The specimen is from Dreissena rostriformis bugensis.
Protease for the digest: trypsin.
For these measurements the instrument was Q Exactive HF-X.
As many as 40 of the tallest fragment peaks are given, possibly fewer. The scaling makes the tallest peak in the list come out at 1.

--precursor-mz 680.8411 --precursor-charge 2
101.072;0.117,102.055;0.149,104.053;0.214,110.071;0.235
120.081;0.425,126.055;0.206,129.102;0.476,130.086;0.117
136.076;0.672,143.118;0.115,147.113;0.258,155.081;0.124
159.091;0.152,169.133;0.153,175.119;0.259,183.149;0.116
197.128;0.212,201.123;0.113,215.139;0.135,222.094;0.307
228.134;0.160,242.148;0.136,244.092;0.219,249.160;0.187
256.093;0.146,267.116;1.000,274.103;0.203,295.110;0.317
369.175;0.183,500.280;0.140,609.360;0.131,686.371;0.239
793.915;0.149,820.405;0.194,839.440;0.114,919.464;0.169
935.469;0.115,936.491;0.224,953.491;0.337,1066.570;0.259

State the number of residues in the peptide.
Length: 11 residues.

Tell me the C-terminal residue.
K, lysine.

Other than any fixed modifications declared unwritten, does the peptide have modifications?
None.

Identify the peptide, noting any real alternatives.
  MYLNETFTTLK (99%)

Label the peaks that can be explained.
imm(E) = 102.055, imm(M) = 104.053, imm(F) = 120.081, y1-18 = 129.102, y1-17 = 130.086, imm(Y) = 136.076, y1 = 147.113, internal-TL-18 = 197.128, internal-TL = 215.139, internal-LN = 228.134, internal-NE = 244.092, a2 = 267.116, b2 = 295.110, y5 = 609.360, y7 = 839.440, y8-18 = 935.469, y8 = 953.491, y9 = 1066.570

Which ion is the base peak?
The ion at m/z 267.116 is a2, corresponding to the first 2 residues (MY), charge 1+, minus CO.